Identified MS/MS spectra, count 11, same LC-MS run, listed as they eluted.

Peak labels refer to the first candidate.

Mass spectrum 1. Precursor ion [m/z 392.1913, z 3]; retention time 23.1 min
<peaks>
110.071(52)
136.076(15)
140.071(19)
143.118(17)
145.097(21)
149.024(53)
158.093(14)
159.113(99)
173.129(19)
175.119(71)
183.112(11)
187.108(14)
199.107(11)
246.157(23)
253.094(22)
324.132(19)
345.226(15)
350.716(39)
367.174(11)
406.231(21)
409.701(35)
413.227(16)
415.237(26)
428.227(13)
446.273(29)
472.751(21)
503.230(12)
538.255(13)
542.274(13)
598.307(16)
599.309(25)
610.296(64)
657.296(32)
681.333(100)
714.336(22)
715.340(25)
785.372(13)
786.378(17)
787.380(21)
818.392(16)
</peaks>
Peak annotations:
175.119: y_1
246.157: y_2
610.296: y_5
681.333: y_6
818.392: y_7
409.701: y_7++
538.255: y_10++
158.093: y_1-NH3
143.118: a_2
324.132: internal-ADH
110.071: imm H
136.076: imm Y
Assignment: VAADHASNYAR
Assignment confidence: near certain, 99%
Modified residues: none
Molecular formula: C49H75N17O17
Theoretical neutral mass: 1173.5527 Da
Order taken from the database: A2-D4, S7-Y9

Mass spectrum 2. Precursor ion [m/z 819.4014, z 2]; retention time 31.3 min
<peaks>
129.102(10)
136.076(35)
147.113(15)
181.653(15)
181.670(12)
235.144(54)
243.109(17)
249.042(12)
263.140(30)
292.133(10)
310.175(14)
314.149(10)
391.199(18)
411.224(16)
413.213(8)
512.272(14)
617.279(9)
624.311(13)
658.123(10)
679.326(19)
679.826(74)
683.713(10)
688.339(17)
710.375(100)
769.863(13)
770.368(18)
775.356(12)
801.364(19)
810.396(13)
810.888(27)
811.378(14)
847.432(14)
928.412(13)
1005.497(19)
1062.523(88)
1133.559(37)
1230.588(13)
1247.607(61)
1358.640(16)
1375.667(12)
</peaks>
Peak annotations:
147.113: y_1
310.175: y_2
411.224: y_3
512.272: y_4
710.375: y_6
847.432: y_7
1005.497: y_9
1062.523: y_10
1133.559: y_11
1247.607: y_12
624.311: y_12++
1375.667: y_13
688.339: y_13++
769.863: y_14++
263.140: b_2
391.199: b_3
928.412: b_9
129.102: y_1-H2O
1230.588: y_12-NH3
1358.640: y_13-NH3
679.326: y_13-H2O++
679.826: y_13-NH3++
235.144: a_2
810.396: p-H2O++
810.888: p-NH3++
243.109: internal-QN
314.149: internal-QNA
136.076: imm Y
770.368: y_14++ M+1
Assignment: VYQNAGGTHPTTTYK
Assignment confidence: near certain, 99%
Modified residues: none
Molecular formula: C72H108N20O24
Theoretical neutral mass: 1636.7845 Da
Order taken from the database: G7-T8, P10-T11

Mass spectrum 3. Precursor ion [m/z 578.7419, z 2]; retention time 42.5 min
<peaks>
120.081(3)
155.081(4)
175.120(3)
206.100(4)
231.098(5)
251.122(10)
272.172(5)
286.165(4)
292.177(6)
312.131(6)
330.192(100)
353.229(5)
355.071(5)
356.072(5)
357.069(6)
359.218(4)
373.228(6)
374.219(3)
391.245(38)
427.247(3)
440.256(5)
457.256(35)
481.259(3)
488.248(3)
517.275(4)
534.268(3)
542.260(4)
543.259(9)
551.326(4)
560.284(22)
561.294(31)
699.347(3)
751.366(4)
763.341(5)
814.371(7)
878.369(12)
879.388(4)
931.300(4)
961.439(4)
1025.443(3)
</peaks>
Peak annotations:
175.120: y_1
272.172: y_2
488.248: y_4
763.341: y_6
878.369: y_7
1025.443: y_8
699.347: y_6-CH4SO
814.371: y_7-CH4SO
961.439: y_8-CH4SO
251.122: a_2
120.081: imm F
Assignment: MFDQM(+15.99)DTPR
Assignment confidence: very likely, 90%
Modified residues: oxidation on M5
Molecular formula: C47H73N13O17S2
Theoretical neutral mass: 1155.4689 Da
Order taken from the database: Q4-M5, D6-T7

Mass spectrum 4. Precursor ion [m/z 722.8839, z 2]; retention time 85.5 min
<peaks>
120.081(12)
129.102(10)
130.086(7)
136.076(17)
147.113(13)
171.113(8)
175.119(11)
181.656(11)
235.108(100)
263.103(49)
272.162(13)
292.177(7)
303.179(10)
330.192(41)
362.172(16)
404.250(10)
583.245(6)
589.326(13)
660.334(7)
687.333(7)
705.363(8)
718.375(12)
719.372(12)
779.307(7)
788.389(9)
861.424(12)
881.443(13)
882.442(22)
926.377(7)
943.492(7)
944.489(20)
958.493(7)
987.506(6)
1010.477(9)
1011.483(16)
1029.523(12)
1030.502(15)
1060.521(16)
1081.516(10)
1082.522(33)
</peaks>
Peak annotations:
147.113: y_1
861.424: y_7
1060.521: y_9
272.162: b_3
129.102: y_1-H2O
130.086: y_1-NH3
Assignment: SALLAQAQQMQQK
Assignment confidence: very likely, 90%
Modified residues: none
Molecular formula: C60H105N19O20S
Theoretical neutral mass: 1443.7504 Da
Order taken from the database: S1-L3, A5-Q6, A7-Q12
Probable second peptide in the scan: DFVAEYEGQSAVK/2 at m/z 721.84, with b_2 263.103, b_3 362.172, y_4 404.250, y_6 589.326, y_7 718.375, y_9 1010.477, y_10 1081.516

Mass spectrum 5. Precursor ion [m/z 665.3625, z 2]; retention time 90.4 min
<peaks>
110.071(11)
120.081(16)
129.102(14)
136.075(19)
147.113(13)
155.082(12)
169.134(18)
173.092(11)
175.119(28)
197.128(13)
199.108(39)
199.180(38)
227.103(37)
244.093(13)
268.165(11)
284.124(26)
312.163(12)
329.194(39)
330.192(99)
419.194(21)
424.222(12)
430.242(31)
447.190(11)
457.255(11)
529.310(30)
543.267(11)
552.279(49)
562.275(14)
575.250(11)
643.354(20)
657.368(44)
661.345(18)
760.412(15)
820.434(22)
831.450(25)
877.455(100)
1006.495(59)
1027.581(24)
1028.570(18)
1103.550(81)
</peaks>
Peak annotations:
175.119: y_1
329.194: y_3
430.242: y_4
529.310: y_5
657.368: y_6
820.434: y_7
877.455: y_8
1006.495: y_9
1103.550: y_10
552.279: y_10++
312.163: y_3-NH3
199.180: a_2
155.082: internal-PG
199.108: internal-TP
227.103: internal-PE
284.124: internal-PEG
447.190: internal-PEGY
575.250: internal-PEGYQ
136.075: imm Y
Assignment: LLPEGYQVTPGR
Assignment confidence: near certain, 99%
Modified residues: none
Molecular formula: C60H96N16O18
Theoretical neutral mass: 1328.7089 Da
Order taken from the database: P10-G11
Probable second peptide in the scan: ATEPVAVVGIGC(+57.02)R/2 at m/z 664.86, with b_2 173.092, y_5 562.275, y_6 661.345, y_7 760.412, y_8 831.450

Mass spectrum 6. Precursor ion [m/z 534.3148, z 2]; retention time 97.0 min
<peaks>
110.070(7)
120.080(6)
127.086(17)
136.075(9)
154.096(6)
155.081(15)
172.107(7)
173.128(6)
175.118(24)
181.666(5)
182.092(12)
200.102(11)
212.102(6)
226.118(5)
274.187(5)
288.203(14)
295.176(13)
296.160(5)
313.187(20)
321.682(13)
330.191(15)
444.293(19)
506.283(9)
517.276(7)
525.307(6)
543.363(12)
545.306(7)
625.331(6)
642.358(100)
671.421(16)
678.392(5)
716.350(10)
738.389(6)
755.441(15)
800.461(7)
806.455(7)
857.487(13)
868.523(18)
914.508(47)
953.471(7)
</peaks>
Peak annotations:
175.118: y_1
288.203: y_2
545.306: y_5
642.358: y_6
321.682: y_6++
755.441: y_7
868.523: y_8
200.102: b_2
313.187: b_3
625.331: y_6-NH3
182.092: b_2-H2O
295.176: b_3-H2O
296.160: b_3-NH3
172.107: a_2
525.307: p-H2O++
127.086: internal-PG-CO
155.081: internal-PG
226.118: internal-PGA
Assignment: QALLPGAELR
Assignment confidence: near certain, 99%
Modified residues: none
Molecular formula: C47H82N14O14
Theoretical neutral mass: 1066.6135 Da
Order taken from the database: Q1-A2, G6-E8

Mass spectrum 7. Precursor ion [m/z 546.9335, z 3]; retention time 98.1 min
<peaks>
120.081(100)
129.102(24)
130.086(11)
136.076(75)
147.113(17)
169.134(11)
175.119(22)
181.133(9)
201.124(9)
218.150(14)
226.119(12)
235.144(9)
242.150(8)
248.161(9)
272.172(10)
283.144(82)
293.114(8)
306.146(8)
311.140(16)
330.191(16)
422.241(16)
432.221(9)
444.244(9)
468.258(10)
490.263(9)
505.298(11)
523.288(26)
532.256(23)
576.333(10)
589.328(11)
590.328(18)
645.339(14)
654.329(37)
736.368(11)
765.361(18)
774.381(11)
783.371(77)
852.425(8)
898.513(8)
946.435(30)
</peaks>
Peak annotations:
147.113: y_1
248.161: y_2
505.298: y_5
576.333: y_6
736.368: y_7
532.256: b_4
645.339: b_5
774.381: b_6
129.102: y_1-H2O
130.086: y_1-NH3
468.258: b_4-CH4SO
Assignment: M(+15.99)RLDLEEC(+57.02)ATGVTK
Assignment confidence: very likely, 90%
Modified residues: oxidation on M1 and carbamidomethylation on C8
Molecular formula: C66H115N19O25S2
Theoretical neutral mass: 1637.7753 Da
Order taken from the database: M1-D4, T10-V12
Probable second peptide in the scan: FYEMTGFAK/2 at m/z 547.26, with y_2 218.150, b_2 311.140, y_4 422.241, y_5 523.288, y_6 654.329, y_7 783.371, y_8 946.435

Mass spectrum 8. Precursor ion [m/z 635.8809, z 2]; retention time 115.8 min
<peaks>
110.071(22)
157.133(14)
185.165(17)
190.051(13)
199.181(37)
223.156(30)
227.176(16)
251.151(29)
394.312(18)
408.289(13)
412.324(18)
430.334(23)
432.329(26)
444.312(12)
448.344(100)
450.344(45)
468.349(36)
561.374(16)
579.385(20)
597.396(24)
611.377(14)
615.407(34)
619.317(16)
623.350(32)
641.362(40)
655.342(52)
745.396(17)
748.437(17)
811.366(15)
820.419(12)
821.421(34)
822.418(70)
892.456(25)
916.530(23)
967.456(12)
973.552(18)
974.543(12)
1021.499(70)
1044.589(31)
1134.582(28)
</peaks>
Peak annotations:
748.437: y_7
916.530: y_9
973.552: y_10
1044.589: y_11
227.176: b_2
199.181: a_2
Assignment: LLAGPALAFAQAK
Assignment confidence: very likely, 90%
Modified residues: none
Molecular formula: C60H99N15O15
Theoretical neutral mass: 1269.7445 Da
Order taken from the database: P5-A6, L7-K13

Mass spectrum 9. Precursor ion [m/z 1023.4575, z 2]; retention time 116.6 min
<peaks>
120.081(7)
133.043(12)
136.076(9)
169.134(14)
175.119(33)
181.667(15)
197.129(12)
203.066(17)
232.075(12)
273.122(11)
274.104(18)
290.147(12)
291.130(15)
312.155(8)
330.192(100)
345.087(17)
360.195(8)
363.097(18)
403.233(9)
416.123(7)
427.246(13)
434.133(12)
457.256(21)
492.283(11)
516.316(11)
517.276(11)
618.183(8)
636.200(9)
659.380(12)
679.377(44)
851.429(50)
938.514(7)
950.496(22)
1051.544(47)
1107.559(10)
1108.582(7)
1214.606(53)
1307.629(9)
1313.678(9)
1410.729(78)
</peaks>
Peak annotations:
175.119: y_1
290.147: y_2
403.233: y_3
516.316: y_4
679.377: y_5
851.429: y_7
950.496: y_8
1051.544: y_9
1214.606: y_10
1313.678: y_11
1410.729: y_12
203.066: b_2
274.104: b_3
434.133: b_4
636.200: b_6
273.122: y_2-NH3
517.276: y_9-H2O++
416.123: b_4-H2O
618.183: b_6-H2O
169.134: internal-PV-CO
197.129: internal-PV
232.075: internal-AC(+57.02)
312.155: internal-DPV
345.087: internal-C(+57.02)SD-H2O
360.195: internal-PVY
363.097: internal-C(+57.02)SD
133.043: imm C(cam)
136.076: imm Y
Assignment: SDAC(+57.02)SDPVYTVGDYLLDR
Assignment confidence: near certain, 99%
Modified residues: carbamidomethylation on C4
Molecular formula: C87H132N22O33S
Theoretical neutral mass: 2044.9048 Da
Order taken from the database: S1-D2, S5-D6, G12-D13

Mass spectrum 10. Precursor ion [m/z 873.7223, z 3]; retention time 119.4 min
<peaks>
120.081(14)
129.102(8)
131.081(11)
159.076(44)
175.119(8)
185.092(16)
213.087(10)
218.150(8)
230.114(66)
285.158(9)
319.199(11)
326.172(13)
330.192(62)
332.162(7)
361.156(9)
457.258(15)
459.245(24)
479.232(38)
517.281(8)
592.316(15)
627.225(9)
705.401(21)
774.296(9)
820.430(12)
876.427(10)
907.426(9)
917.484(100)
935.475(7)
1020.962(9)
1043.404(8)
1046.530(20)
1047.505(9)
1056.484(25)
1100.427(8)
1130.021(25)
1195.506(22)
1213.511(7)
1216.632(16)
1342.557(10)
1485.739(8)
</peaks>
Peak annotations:
218.150: y_2
319.199: y_3
479.232: y_4
592.316: y_5
705.401: y_6
820.430: y_7
917.484: y_8
459.245: y_8++
1046.530: y_9
1216.632: y_11
1485.739: y_14
876.427: y_16++
1020.962: y_18++
1056.484: y_19++
1130.021: y_20++
159.076: b_2
230.114: b_3
361.156: b_4
129.102: y_1-H2O
131.081: a_2
185.092: internal-PD-CO
213.087: internal-PD
326.172: internal-PDL
120.081: imm F
Assignment: TGAMFAC(+57.02)EHEGPDGLEPDLIC(+57.02)TAK
Assignment confidence: near certain, 99%
Modified residues: carbamidomethylation on C7 and carbamidomethylation on C21
Molecular formula: C110H171N29O39S3
Theoretical neutral mass: 2618.1451 Da
Order taken from the database: T1-G2, C7-E8, H9-E10, G11-D13, G14-L15, A23-K24

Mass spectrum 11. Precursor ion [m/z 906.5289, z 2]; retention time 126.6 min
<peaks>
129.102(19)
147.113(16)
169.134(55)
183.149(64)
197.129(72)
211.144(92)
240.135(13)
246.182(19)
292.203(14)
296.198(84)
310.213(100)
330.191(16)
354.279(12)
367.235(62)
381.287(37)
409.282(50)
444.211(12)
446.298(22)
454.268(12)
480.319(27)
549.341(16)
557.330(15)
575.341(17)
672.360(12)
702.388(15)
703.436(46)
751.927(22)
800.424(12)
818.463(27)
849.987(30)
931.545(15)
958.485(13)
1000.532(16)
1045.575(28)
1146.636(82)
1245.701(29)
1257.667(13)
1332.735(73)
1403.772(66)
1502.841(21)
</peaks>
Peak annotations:
147.113: y_1
246.182: y_2
446.298: y_4
575.341: y_5
703.436: y_6
818.463: y_7
931.545: y_8
1146.636: y_10
1245.701: y_11
1332.735: y_12
1403.772: y_13
702.388: y_13++
1502.841: y_14
751.927: y_14++
849.987: y_16++
211.144: b_2
310.213: b_3
409.282: b_4
480.319: b_5
129.102: y_1-H2O
557.330: y_5-H2O
292.203: b_3-H2O
549.341: b_6-H2O
183.149: a_2
381.287: a_4
169.134: internal-PV-CO
197.129: internal-PV
296.198: internal-PVV
367.235: internal-PVVA
444.211: internal-TNLD
454.268: internal-PVVAS
Assignment: LPVVASVTNLDKESLVK
Assignment confidence: near certain, 99%
Modified residues: none
Molecular formula: C81H142N20O26
Theoretical neutral mass: 1811.0404 Da
Order taken from the database: T8-N9, S14-L15

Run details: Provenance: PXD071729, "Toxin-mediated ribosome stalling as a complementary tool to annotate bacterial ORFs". Sample species: Mycobacterium tuberculosis H37Rv. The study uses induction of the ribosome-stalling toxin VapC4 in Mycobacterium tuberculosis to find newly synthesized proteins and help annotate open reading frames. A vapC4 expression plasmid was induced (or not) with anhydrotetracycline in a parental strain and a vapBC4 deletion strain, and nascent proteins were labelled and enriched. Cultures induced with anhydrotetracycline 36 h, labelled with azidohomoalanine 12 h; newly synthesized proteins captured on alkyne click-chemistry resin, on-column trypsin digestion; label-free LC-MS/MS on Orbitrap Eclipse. Digestion protease: trypsin. The peptides were measured on Orbitrap Eclipse.